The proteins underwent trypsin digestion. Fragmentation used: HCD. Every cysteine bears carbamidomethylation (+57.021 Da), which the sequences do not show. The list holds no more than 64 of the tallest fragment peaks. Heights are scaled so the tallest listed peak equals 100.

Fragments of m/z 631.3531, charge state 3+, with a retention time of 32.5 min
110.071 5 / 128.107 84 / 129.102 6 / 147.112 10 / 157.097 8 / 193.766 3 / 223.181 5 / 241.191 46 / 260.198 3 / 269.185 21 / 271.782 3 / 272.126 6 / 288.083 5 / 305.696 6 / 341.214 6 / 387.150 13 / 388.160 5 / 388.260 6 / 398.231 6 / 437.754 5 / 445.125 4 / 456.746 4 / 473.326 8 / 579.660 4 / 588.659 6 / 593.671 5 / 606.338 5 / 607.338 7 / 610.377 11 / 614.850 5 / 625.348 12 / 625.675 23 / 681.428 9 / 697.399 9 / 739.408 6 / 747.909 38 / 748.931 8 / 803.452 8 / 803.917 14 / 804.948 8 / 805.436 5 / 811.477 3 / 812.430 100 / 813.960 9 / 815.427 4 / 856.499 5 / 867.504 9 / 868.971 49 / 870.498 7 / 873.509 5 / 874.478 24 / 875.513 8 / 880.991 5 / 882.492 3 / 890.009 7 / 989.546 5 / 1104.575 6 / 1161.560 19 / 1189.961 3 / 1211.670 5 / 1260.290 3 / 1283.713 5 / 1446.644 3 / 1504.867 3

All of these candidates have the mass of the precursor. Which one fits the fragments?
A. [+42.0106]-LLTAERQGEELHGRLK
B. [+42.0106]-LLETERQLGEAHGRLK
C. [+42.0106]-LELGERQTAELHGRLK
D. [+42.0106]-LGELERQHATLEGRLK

Option B. Matched b and y ions stand at 8 for A, 14 for B, 8 for C and 4 for D.

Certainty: 90%
Marked peaks: 812.430: y14^2+ | 128.107: a1 | 868.971: y15^2+ | 241.191: a2 | 747.909: y13^2+ | 625.675: prec-NH3^3+ | 269.185: b2 | 803.917: y14-NH3^2+ | 625.348: prec-H2O^3+ | 610.377: y5 | 147.112: y1 | 697.399: y12^2+ | 681.428: y6 | 473.326: y4 | 129.102: y1-H2O | 341.214: y6^2+ | 305.696: y5^2+ | 739.408: y13-NH3^2+ | 398.231: b3 | 110.071: immonium H | 456.746: b7^2+ | 260.198: y2